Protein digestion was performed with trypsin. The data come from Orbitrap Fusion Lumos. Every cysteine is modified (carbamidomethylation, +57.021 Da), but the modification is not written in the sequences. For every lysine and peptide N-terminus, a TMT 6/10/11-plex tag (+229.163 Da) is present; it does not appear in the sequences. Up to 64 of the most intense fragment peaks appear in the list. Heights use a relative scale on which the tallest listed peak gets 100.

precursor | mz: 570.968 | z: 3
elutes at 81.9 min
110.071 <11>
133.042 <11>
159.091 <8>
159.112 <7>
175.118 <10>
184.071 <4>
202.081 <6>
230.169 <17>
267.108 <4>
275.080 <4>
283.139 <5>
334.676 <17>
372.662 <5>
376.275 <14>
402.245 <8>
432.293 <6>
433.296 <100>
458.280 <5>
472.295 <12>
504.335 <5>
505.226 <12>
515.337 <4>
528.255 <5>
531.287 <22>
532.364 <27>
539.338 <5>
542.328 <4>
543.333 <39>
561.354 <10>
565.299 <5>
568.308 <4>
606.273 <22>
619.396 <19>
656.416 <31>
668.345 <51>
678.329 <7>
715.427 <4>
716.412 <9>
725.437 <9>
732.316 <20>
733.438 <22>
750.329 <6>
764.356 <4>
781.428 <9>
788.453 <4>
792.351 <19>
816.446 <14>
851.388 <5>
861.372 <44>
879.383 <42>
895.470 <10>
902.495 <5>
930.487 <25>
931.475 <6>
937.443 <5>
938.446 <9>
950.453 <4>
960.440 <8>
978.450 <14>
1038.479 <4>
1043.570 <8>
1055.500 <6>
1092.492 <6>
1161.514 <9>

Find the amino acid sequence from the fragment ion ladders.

The precursor ion (m/z 570.968, charge 3+) has a neutral mass of 1709.882 Da.

In the y series, reading runs from the C-terminus and begins at water plus a proton (19.018):
y1 376.275: +357.257 = K(+229.16)
y2 433.296: +57.021 = G
y3 532.364: +99.068 = V
y4 619.396: +87.032 = S
y5 733.438: +114.042 = N
Mass difference, last y ion to MH+: 977.45 = an unassigned stretch

Stepping through the b ions from the N-terminus, beginning from a proton (1.007):
b2 505.226: +504.219 = perhaps C(+57.02) + D, after taking off the terminal +229.16 (order unknown)
b3 606.273: +101.047 = T
b4 792.351: +186.078 = W
b5 879.383: +87.032 = S
b6 978.450: +99.067 = V
b7 1092.492: +114.042 = N

From these steps alone: [504.219]TWSVNSVGK.

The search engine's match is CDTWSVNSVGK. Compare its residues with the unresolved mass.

504.219: (+229.16)-C(+57.02)D, 504.221 by calculation
The peptide's calculated mass is 1709.881 Da.

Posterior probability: 0.99
Fragment annotation: 133.042 is imm(C(cam)), 159.091 is imm(W), 184.071 is internal NS-H2O, 202.081 is internal NS, 230.169 is whole tag, 376.275 is y(1), 433.296 is y(2), 505.226 is b(2), 515.337 is y(3)-NH3, 532.364 is y(3), 606.273 is b(3), 619.396 is y(4), 715.427 is y(5)-H2O, 716.412 is y(5)-NH3, 733.438 is y(5), 764.356 is a(4), 792.351 is b(4), 851.388 is a(5), 861.372 is b(5)-H2O, 879.383 is b(5), 950.453 is a(6), 960.440 is b(6)-H2O, 978.450 is b(6), 1092.492 is b(7), 1161.514 is b(8)-H2O
Another precursor seems to contribute: LEALCNIHENIR (3+), giving 175.118 is y(1), 402.245 is y(3), 472.295 is b(2), 531.287 is y(4), 543.333 is b(3), 656.416 is b(4), 668.345 is y(5), 781.428 is y(6), 816.446 is b(5), 895.470 is y(7), 930.487 is b(6), 1043.570 is b(7), 1055.500 is y(8)